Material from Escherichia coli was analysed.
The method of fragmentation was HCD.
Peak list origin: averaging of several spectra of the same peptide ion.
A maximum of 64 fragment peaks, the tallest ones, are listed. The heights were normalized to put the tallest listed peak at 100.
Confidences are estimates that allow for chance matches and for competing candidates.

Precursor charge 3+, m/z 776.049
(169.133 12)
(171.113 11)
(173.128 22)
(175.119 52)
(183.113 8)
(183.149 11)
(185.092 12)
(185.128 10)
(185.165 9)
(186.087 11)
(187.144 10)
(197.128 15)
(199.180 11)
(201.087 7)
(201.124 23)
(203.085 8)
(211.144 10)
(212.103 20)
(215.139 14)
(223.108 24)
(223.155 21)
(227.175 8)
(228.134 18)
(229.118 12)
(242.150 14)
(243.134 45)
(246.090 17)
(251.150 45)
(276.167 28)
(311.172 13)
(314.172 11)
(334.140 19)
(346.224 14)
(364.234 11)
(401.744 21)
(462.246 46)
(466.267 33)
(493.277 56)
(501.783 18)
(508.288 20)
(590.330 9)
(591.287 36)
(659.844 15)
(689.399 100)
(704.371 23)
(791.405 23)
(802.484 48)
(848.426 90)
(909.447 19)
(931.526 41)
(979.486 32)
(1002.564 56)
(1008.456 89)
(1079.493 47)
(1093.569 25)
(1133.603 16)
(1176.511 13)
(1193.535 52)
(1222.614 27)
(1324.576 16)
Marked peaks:
| m/z | ion |
|---|---|
| 175.119 | y1 |
| 276.167 | y2 |
| 462.246 | y3 |
| 591.287 | y4 |
| 704.371 | y5 |
| 791.405 | y6 |
| 848.426 | y7 |
| 1008.456 | y8 |
| 1079.493 | y9 |
| 1193.535 | y10 |
| 1324.576 | y11 |
| 251.150 | b2 |
| 364.234 | b3 |
| 493.277 | b4 |
| 590.330 | b5 |
| 689.399 | b6 |
| 802.484 | b7 |
| 401.744 | b7^2 |
| 931.526 | b8 |
| 466.267 | b8^2 |
| 1002.564 | b9 |
| 501.783 | b9^2 |
| 1133.603 | b10 |
| 659.844 | b12^2 |
| 1176.511 | y10-NH3 |
| 346.224 | b3-H2O |
| 223.155 | a2 |
| 169.133 | internal PV-CO |
| 173.128 | internal SL-CO |
| 183.113 | internal SL-H2O |
| 186.087 | internal NA |
| 197.128 | internal PV |
| 199.180 | internal LL-CO |
| 201.087 | internal EA |
| 201.124 | internal SL |
| 203.085 | internal AM |
| 215.139 | internal LE-CO |
| 227.175 | internal LL |
| 243.134 | internal LE |
| 246.090 | internal MN |
| 314.172 | internal LEA |
Assignment: HLLEPVLEAMNAC(cam)GSLEWTR
Reliability: 0.99
Mods: carbamidomethylation on C13
Theoretical neutral mass: 2325.1246 Da
Taxon: Escherichia coli